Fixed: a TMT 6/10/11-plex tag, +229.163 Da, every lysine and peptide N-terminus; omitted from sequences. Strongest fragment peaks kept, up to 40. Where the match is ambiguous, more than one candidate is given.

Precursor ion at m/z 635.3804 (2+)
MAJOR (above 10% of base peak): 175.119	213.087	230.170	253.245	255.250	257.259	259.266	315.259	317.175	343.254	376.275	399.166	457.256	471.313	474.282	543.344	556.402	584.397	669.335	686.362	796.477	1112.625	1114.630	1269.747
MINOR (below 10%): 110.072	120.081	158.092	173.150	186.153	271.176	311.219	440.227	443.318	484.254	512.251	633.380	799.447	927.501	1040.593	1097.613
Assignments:
  175.119 y1
  474.282 y3
  686.362 y5
  799.447 y6
  927.501 y7
  343.254 b1
  471.313 b2
  584.397 b3
  796.477 b5
  158.092 y1-NH3
  271.176 y2-NH3
  457.256 y3-NH3
  669.335 y5-NH3
  315.259 a1
  443.318 a2
  556.402 a3
  1269.747 precursor
  213.087 internal-PD
  399.166 internal-PDW
  512.251 internal-IPDW
  230.170 intact tag
Likeliest peptide: LQIPDWLR (about even) or LQLPDWLR (about even)

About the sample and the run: Source species: Lathyrus oleraceus subsp. oleraceus. Proteins were cut into peptides with trypsin. Spectra from Q Exactive.